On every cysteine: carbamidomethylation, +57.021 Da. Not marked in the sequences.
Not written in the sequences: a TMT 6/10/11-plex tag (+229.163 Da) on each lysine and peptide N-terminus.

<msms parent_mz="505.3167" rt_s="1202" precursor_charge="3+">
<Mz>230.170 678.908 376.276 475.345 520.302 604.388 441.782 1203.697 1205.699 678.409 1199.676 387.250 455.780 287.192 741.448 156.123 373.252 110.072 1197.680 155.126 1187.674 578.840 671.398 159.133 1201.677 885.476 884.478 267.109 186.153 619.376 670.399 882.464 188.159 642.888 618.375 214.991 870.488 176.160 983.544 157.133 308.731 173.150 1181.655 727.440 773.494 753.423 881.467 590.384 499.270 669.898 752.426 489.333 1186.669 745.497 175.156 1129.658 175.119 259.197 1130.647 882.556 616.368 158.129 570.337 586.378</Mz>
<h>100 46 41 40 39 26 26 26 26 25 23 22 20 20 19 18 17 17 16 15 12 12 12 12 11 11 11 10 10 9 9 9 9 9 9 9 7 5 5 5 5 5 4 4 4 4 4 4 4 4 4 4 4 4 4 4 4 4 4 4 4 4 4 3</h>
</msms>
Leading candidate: GKEHEVK (prob. 99%)
Mods: only the fixed ones
Monoisotopic mass: 1512.9233 Da
Precursor mass error: +3.3 ppm
Cleavages seen: 6 of 6
Protein: Laminin subunit gamma-1 (Lamc1, P02468)
Observed mass: 1512.928 Da
Order taken from the database: none
Peaks accounted for: 110.072 -> immonium H; 230.170 -> cleaved tag; 259.197 -> a1+; 287.192 -> b1+; 376.276 -> y1+; 387.250 -> b3++; 455.780 -> b4++; 475.345 -> y2+; 520.302 -> b5++; 586.378 -> y3-H2O+; 604.388 -> y3+; 741.448 -> y4+; 745.497 -> a3+; 773.494 -> b3+; 870.488 -> y5+

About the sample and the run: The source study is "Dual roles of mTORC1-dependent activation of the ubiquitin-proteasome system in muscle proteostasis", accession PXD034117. Origin (species): Mus musculus. Experimental condition: material: skeletal muscle. The protease used was trypsin. The data come from Q Exactive HF.